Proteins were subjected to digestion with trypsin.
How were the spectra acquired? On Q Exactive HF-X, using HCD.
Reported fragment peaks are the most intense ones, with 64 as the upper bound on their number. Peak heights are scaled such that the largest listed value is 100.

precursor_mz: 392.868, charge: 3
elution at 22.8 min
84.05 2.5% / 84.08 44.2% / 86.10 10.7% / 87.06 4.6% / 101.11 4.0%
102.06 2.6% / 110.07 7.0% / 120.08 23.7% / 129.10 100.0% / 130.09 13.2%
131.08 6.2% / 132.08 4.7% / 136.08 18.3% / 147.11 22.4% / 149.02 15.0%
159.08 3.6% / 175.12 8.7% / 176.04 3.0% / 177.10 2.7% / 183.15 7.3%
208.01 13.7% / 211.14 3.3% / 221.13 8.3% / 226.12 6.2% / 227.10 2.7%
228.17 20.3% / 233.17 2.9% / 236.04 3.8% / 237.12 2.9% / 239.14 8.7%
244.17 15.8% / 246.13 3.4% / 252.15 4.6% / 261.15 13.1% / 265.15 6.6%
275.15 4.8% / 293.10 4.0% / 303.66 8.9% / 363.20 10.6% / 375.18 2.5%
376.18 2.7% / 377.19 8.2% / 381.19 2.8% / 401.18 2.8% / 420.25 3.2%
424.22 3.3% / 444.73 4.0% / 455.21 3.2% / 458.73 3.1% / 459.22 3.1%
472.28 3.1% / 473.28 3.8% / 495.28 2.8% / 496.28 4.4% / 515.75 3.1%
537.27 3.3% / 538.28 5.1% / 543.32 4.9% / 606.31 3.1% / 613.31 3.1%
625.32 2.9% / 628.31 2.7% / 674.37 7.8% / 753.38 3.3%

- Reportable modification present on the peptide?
  No, none.

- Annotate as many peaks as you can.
  84.08 -> imm K-NH3 | 87.06 -> imm N | 101.11 -> imm K | 110.07 -> imm H | 120.08 -> imm F | 129.10 -> y1-H2O | 130.09 -> y1-NH3 | 131.08 -> y2++ | 136.08 -> imm Y | 147.11 -> y1 | 159.08 -> b2 | 261.15 -> y2 | 275.15 -> b5++ | 303.66 -> b6++ | 377.19 -> b7++ | 424.22 -> y3 | 458.73 -> b8++ | 515.75 -> b9++ | 538.28 -> y9++ | 606.31 -> b6 | 628.31 -> y5 | 753.38 -> b7

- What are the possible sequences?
  TGRPHGFYNK - 99%

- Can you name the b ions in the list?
  b2, b5, b6, b7, b8 and b9.

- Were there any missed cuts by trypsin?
  No site was missed.